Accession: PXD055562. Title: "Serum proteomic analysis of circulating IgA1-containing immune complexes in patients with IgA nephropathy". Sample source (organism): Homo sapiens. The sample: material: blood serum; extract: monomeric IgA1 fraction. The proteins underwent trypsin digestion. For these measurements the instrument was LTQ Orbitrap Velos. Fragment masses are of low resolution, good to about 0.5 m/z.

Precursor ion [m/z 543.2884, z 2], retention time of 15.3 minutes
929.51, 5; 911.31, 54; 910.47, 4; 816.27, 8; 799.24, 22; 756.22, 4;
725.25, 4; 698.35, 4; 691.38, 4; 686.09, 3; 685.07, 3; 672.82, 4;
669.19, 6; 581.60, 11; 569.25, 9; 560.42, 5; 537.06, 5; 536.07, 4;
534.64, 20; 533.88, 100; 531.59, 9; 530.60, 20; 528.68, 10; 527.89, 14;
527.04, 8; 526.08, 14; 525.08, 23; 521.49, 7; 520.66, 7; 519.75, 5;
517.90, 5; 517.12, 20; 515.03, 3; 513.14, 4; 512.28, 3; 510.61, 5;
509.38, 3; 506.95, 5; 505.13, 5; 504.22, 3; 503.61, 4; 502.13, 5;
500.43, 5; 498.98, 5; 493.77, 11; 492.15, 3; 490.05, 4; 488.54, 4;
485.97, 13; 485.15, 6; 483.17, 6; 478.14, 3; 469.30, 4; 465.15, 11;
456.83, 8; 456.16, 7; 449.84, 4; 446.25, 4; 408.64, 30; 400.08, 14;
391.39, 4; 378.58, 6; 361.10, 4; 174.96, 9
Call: unknown